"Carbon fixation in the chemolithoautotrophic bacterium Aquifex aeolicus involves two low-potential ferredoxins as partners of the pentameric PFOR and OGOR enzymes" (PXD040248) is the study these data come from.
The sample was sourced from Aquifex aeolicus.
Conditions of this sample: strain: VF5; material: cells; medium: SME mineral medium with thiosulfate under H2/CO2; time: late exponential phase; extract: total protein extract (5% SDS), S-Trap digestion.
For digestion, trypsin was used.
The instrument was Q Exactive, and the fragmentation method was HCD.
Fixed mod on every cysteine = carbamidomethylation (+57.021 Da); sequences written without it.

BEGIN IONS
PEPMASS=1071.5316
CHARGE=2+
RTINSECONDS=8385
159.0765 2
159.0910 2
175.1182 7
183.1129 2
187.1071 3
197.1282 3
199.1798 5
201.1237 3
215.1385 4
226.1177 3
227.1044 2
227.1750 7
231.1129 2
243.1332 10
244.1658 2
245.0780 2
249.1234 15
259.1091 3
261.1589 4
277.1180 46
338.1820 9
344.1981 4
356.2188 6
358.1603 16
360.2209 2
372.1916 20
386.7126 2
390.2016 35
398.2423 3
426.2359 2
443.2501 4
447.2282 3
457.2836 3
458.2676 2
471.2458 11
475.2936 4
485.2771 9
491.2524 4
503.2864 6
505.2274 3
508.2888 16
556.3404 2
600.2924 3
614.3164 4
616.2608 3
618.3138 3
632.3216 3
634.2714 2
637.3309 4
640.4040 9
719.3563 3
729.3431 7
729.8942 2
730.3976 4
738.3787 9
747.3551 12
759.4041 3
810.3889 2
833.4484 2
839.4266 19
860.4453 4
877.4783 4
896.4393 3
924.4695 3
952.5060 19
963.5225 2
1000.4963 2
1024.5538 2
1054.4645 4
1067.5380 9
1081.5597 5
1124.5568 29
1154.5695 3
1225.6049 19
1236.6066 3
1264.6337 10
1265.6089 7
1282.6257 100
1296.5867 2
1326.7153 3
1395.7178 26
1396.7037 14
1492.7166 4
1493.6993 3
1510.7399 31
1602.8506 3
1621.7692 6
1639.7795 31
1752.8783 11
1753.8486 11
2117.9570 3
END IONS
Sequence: EFLLEDIGTGDITTEGIYR
Probability: 99%
Modified residues: none; Elemental formula: C95H148N22O34; Monoisotopic mass: 2141.0528 Da; Precursor error: -2.0 ppm; Bonds covered: 16 of 18; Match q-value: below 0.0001; Neutral mass: 2141.049 Da
Fragment ions: internal GT 159.0765 | y1 175.1182 | internal IT-H2O 197.1282 | internal LL-CO 199.1798 | internal IT 215.1385 | internal LL 227.1750 | internal LE 243.1332 | internal ED 245.0780 | a2 249.1234 | b2-H2O 259.1091 | internal FL 261.1589 | b2 277.1180 | y2 338.1820 | internal LLE 356.2188 | internal LED 358.1603 | b3-H2O 372.1916 | b3 390.2016 | internal LLED 471.2458 | a4 475.2936 | b4-H2O 485.2771 | b4 503.2864 | y4 508.2888 | b5-H2O 614.3164 | b5 632.3216 | y5 637.3309 | a6 719.3563 | b6-H2O 729.3431 | y6 738.3787 | b6 747.3551 | y7 839.4266 | b7 860.4453 | y17-H2O 2+ 924.4695 | y8 952.5060 | b9-H2O 1000.4963 | y9 1067.5380 | y10 1124.5568 | y11 1225.6049 | y12-NH3 1265.6089 | y12 1282.6257 | y13 1395.7178 | y14-H2O 1492.7166 | y14-NH3 1493.6993 | y14 1510.7399 | y15-H2O 1621.7692 | y15 1639.7795 | y16 1752.8783